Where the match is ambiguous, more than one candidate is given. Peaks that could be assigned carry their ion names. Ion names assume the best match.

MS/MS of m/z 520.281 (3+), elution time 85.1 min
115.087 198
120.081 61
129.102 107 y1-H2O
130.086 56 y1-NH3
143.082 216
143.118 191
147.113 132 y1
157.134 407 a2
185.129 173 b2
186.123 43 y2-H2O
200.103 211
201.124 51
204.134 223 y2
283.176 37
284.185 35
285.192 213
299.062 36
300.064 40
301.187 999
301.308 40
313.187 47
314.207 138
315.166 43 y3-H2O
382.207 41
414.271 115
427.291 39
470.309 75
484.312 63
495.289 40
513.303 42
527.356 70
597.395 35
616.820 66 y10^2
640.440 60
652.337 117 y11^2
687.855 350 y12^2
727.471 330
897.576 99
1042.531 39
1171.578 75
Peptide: ALAAEEIRQMLEGK (fairly confident, 90%)
PTMs: none
Chemical formula: C66H115N19O22S
Calculated mass: 1557.8185 Da
Intensity explained: 32%
Backbone bonds with an ion: 5 of 13
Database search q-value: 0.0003
Protein match: ATPase WRNIP1 (Wrnip1, Q91XU0)
Position in protein: 207-220

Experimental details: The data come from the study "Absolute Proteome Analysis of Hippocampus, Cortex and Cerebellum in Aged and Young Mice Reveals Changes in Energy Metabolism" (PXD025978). Sampled organism(s): Mus musculus. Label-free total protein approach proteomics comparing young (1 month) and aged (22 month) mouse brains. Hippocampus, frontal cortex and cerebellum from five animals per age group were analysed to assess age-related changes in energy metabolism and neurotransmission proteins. Experimental condition: strain: C57BL/10J; extract: SDS lysate, MED FASP LysC and trypsin digest. The peptides result from digestion with trypsin. The fragmentation method was HCD, and the measurements were made on Q Exactive HF.